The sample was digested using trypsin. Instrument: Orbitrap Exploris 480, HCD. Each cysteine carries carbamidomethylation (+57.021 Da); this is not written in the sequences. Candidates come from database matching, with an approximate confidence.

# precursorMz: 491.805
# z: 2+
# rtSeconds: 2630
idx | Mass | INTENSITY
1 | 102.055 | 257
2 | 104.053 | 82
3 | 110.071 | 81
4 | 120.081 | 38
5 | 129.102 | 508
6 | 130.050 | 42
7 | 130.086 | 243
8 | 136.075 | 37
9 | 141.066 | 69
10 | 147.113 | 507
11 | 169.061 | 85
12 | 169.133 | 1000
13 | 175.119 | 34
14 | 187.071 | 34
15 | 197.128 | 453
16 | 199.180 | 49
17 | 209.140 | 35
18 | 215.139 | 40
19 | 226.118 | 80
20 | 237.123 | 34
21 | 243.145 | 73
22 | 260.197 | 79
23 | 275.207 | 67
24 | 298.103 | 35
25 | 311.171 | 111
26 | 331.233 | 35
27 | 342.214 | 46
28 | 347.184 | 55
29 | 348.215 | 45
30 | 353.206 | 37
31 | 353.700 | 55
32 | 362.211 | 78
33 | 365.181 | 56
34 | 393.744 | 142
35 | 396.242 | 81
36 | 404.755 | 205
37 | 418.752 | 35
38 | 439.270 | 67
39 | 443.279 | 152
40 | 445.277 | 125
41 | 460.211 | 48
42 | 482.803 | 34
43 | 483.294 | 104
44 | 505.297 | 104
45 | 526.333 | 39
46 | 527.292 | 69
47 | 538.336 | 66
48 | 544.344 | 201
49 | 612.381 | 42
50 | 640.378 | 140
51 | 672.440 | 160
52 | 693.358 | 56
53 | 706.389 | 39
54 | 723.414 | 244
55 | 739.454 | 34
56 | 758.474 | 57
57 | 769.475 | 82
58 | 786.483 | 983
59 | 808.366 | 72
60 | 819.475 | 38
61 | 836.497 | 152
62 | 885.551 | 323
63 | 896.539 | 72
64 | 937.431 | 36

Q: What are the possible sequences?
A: PVNKVNAIK (confident, 99%)

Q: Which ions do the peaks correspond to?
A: 129.10 y1-H2O, 130.09 y1-NH3, 147.11 y1, 169.13 a2, 197.13 b2, 243.15 int NK, 260.20 y2, 311.17 b3, 331.23 y3, 342.21 int VNK, 353.21 b7-H2O^2+, 353.70 b7-NH3^2+, 362.21 b7^2+, 393.74 y7^2+, 418.75 b8^2+, 439.27 b4, 443.28 y8^2+, 445.28 y4, 482.80 prec-H2O^2+, 483.29 prec-NH3^2+, 538.34 b5, 544.34 y5, 672.44 y6, 706.39 b7-NH3, 723.41 b7, 786.48 y7, 819.48 b8-NH3, 836.50 b8, 885.55 y8

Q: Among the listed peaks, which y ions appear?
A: y1, y2, y3, y4, y5, y6, y7 and y8.

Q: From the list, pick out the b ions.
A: b2, b3, b4, b5, b7 and b8.

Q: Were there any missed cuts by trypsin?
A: 1 found, after K4.